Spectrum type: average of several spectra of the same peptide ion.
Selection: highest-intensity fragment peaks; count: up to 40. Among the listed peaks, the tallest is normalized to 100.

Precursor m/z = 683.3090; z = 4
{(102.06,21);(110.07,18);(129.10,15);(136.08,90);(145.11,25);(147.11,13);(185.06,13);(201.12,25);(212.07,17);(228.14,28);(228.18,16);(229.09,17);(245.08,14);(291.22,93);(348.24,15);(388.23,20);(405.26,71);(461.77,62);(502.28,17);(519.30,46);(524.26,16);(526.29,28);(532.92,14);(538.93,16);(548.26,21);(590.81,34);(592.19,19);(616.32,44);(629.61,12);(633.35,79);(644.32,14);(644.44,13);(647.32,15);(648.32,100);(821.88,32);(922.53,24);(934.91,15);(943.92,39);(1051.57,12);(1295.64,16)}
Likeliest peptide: (+144.10)-K(+144.10)LNYDEEDYS(+79.97)DEDINNNK(+144.10)
Assignment confidence: 99%
Order taken from the database: K1-N3, Y4-D5, Y9-I14
Fragment ions: 102.06 (E immonium), 136.08 (Y immonium), 145.11 (tag ion), 228.14 (internal LN), 229.09 (internal NN), 245.08 (internal DE), 291.22 (y1+), 388.23 (y2-NH3+), 405.26 (y2+), 461.77 (b5++), 502.28 (y3-NH3+), 519.30 (y3+), 526.29 (b6++), 590.81 (b7++), 616.32 (y4-NH3+), 633.35 (y4+), 644.44 (b3+), 648.32 (b8++), 821.88 (b11-H3PO4++), 922.53 (b5+), 943.92 (b13-H3PO4++), 1051.57 (b6+), 1295.64 (b8+)

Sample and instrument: Species of origin: Plasmodium falciparum. Ion dissociation was performed by HCD.